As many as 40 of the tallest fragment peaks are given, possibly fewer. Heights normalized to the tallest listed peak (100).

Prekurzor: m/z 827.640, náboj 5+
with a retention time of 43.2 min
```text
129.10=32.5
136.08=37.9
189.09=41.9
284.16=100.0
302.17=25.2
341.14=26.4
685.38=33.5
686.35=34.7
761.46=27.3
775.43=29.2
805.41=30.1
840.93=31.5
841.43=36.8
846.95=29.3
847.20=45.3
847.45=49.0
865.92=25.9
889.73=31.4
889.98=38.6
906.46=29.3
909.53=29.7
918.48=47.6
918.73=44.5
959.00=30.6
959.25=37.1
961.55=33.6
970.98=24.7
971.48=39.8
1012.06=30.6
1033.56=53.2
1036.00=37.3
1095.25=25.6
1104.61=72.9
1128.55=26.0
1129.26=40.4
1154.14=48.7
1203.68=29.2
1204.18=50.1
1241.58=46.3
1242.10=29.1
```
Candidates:
* STLYDGLTGEPFHNPVVVGQTYMLKLNHLVADKIHAR (probable)
PTMs: none | Formula: C187H293N51O53S | Monoisotopic mass: 4133.1521 Da | Explained intensity: 37% | From protein: DNA-directed RNA polymerase subunit beta (rpoB, B2UQY2) | Location: 1139-1175 | Organism: Akkermansia muciniphila | Residues the ladder does not order: S1-T2, Y4-T8, G9-V16, G19-Q20, Y22-L29, V30-R37
Peak assignments:
```text
129.10=32.5 = unknown
136.08=37.9 = immonium Y
189.09=41.9 = b2
284.16=100.0 = b3-H2O
302.17=25.2 = b3
341.14=26.4 = unknown
685.38=33.5 = y12-NH3^2
686.35=34.7 = unknown
761.46=27.3 = unknown
775.43=29.2 = unknown
805.41=30.1 = unknown
840.93=31.5 = unknown
841.43=36.8 = unknown
846.95=29.3 = unknown
847.20=45.3 = unknown
847.45=49.0 = unknown
865.92=25.9 = unknown
889.73=31.4 = unknown
889.98=38.6 = unknown
906.46=29.3 = unknown
909.53=29.7 = y8
918.48=47.6 = unknown
918.73=44.5 = unknown
959.00=30.6 = unknown
959.25=37.1 = unknown
961.55=33.6 = y16^2
970.98=24.7 = unknown
971.48=39.8 = unknown
1012.06=30.6 = y17^2
1033.56=53.2 = unknown
1036.00=37.3 = unknown
1095.25=25.6 = y29^3
1104.61=72.9 = y19^2
1128.55=26.0 = unknown
1129.26=40.4 = unknown
1154.14=48.7 = y20^2
1203.68=29.2 = y21^2
1204.18=50.1 = y21^2 isotope
1241.58=46.3 = unknown
1242.10=29.1 = unknown
```

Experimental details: Taxonomy: Akkermansia muciniphila ATCC BAA-835. The sample: strain: MucT (ATCC BAA-835); material: cells; medium: basal medium; treatment: vehicle control; time: 12 h. Proteolysis: trypsin. The measurements used Orbitrap Exploris 480 as the mass spectrometer and HCD for fragmentation.